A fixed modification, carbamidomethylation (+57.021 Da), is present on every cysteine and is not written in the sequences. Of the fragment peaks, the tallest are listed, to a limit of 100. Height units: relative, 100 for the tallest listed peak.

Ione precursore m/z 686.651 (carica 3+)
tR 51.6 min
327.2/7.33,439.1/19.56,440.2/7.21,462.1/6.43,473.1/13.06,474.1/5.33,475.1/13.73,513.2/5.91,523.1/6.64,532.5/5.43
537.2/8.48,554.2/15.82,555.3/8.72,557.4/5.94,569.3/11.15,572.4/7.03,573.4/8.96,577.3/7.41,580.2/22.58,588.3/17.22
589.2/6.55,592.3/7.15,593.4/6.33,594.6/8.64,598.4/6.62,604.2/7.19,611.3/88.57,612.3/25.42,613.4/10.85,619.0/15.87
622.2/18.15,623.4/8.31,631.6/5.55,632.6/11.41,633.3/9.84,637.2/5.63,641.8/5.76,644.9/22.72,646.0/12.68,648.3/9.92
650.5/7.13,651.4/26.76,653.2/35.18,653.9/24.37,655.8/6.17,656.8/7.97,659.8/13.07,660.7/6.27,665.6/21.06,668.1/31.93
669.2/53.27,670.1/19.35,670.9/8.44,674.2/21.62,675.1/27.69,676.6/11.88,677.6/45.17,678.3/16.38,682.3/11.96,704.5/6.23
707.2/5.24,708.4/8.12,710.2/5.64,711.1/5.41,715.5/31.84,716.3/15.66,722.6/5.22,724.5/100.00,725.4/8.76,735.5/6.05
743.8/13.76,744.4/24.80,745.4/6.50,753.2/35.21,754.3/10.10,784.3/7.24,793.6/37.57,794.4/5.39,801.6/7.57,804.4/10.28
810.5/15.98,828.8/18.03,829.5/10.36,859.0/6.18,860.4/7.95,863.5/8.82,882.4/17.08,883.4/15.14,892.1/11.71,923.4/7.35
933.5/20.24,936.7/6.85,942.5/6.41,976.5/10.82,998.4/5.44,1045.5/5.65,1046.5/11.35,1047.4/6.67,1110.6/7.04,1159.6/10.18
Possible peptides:
* FGDGKDNELSLEAAGDYTR, 99%
Formula: C87H132N24O34 | Matched intensity: 33% | Backbone bonds with an ion: 10 of 18 | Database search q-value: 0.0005 | Neutral mass: 2056.931 Da | Residues the ladder does not order: F1-E8, S10-L11
Explained peaks: y3 (439.1), y3 13C (440.2), y4 (554.2), y11²⁺ (598.4), y5 (611.3), y5 13C (612.3), b12²⁺ (653.2), y6 (682.3), b14-H2O²⁺ (715.5), b14²⁺ (724.5), y7 or b15²⁺ (753.2), b16²⁺ (810.5), b8 (863.5), y8 (882.4), b17²⁺ (892.1), b18-H2O²⁺ (933.5), b18²⁺ (942.5), b9 (976.5), b10-H2O (1045.5)

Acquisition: The enzyme used for digestion was trypsin. The spectra were recorded with CID fragmentation. Fragment m/z values are accurate only to about 0.5.